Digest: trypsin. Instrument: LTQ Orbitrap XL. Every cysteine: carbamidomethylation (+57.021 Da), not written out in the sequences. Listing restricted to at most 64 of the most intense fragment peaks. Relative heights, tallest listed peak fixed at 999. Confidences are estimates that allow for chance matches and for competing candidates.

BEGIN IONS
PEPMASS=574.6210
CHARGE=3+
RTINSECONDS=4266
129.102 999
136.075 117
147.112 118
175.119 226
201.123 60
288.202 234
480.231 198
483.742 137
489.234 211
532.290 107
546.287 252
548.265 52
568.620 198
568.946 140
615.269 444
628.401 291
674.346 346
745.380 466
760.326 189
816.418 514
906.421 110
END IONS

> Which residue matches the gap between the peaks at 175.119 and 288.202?
The interval measures 113.083 and matches leucine or isoleucine (L/I), residue mass 113.084.

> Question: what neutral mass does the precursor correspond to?
Subtract 1.00728 from the m/z and multiply the result by 3: 1720.841 Da.

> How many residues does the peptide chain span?
A total of 14 residues.

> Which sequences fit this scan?
EVDRDYKAAQEELR
P(correct): 0.99
Lower-ranked matches: none close

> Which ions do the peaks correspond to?
136.075 -> Y immonium, 175.119 -> y1, 201.123 -> a2, 288.202 -> y2, 480.231 -> b8-18(2+), 489.234 -> b8(2+), 546.287 -> y4, 568.620 -> prec-18(3+), 568.946 -> prec-17(3+), 615.269 -> b5, 674.346 -> y5, 745.380 -> y6, 760.326 -> b6-18, 816.418 -> y7, 906.421 -> b7

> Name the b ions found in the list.
b5, b7 and b8.

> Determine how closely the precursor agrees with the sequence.
The calculated value is m/z 574.6200, and the resulting error is +1.8 ppm.